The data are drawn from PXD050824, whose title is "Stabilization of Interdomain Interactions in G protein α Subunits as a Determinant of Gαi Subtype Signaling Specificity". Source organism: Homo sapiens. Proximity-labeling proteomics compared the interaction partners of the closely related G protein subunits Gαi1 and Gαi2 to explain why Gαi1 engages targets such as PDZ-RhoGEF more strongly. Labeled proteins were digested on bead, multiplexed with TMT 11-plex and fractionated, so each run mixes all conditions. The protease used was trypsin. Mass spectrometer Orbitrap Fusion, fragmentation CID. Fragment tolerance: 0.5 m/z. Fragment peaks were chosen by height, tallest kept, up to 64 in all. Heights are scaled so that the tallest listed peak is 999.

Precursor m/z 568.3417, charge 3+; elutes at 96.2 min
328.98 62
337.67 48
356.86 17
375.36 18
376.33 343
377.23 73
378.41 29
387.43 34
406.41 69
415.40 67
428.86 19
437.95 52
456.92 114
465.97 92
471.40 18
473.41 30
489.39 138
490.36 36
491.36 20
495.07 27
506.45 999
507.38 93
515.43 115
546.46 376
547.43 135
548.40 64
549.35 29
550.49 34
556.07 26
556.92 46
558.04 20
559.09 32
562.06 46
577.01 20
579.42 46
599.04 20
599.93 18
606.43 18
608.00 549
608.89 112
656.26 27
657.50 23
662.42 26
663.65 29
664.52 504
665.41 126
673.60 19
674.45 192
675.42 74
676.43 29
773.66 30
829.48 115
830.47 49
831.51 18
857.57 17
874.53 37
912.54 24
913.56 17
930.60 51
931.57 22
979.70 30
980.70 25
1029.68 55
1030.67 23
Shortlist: {"[TMT6plex]-SPTNTVTVQGLK[TMT6plex]": "99%"}
Elemental formula: C69[13C]8H133N17[15N]2O23 | Calculated mass: 1702.0031 Da | Intensity explained: 76% | Bond coverage: 6 of 11 | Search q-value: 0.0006 | Protein: Ephrin type-B receptor 2 (EPHB2, P29323) | Observed mass: 1702.003 Da | Order not shown by the fragments: S1-V6
Marked peaks:
| m/z | ion |
|---|---|
| 376.33 | y1 |
| 377.23 | y1 M+1 |
| 415.40 | b6²⁺ |
| 437.95 | y6²⁺ |
| 456.92 | b7-H2O²⁺ |
| 465.97 | b7²⁺ |
| 489.39 | y2 |
| 490.36 | y2 M+1 |
| 506.45 | b8-H2O²⁺ |
| 515.43 | b3 or b8²⁺ |
| 546.46 | y3 |
| 547.43 | y3 M+1 |
| 579.42 | b9²⁺ |
| 608.00 | b10²⁺ |
| 664.52 | b11²⁺ |
| 674.45 | y4 |
| 675.42 | y4 M+1 |
| 773.66 | y5 |
| 829.48 | b6 |
| 830.47 | b6 M+1 |
| 874.53 | y6 |
| 912.54 | b7-H2O |
| 930.60 | b7 |
| 931.57 | b7 M+1 |
| 1029.68 | b8 |
| 1030.67 | b8 M+1 |